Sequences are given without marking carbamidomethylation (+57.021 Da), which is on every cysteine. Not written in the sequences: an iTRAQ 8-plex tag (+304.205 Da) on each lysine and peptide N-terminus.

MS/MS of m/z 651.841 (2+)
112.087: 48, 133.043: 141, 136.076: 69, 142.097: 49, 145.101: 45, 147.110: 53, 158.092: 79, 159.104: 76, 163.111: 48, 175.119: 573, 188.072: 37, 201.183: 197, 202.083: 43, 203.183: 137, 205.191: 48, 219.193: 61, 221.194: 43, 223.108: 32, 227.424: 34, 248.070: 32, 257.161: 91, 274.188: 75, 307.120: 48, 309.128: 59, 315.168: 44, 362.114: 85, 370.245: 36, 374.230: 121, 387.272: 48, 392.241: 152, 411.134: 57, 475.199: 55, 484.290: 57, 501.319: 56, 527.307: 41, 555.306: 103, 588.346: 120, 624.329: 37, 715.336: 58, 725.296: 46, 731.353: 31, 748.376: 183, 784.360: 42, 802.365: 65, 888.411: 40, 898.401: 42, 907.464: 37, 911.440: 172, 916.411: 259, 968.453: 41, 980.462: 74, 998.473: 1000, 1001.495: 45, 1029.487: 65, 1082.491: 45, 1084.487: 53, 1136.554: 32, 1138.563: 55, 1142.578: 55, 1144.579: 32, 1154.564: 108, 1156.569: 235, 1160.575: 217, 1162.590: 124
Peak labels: 175.119: y1 +R, 274.188: y2 +V, 387.272: y3 +L, 501.319: y4 +N, 588.346: y5 +S, 748.376: y6 +C, 911.440: y7 +Y, 392.241: b1 +S, 555.306: b2 +Y, 715.336: b3 +C, 802.365: b4 +S, 916.411: b5 +N, 1029.487: b6 +L, 158.092: y1-NH3, 257.161: y2-NH3, 370.245: y3-NH3, 484.290: y4-NH3, 731.353: y6-NH3, 784.360: b4-H2O, 898.401: b5-H2O, 527.307: a2, 1001.495: a6, 315.168: SNL internal, 362.114: CSN internal, 411.134: YCS internal, 475.199: CSNL internal, 112.087: Imm-R-NH3, 133.043: Imm-C(cam), 136.076: Imm-Y
Ranked matches:
- SYCSNLVR 99%
Modifications: only the fixed ones; Elemental formula: C48[13C]7H91N16[15N]O17S; Share of listed intensity explained: 46%; Bonds covered: 7 of 7; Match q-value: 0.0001; Order not fixed by the main ion series: none

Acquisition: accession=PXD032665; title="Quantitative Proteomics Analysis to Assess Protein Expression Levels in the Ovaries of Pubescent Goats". Organism: Capra hircus. The sample: strain: Anhui white goat; material: ovary; itraq mix: prepubertal and pubertal ovaries. Enzymatic digestion was performed using trypsin. Instrument used: Q Exactive HF.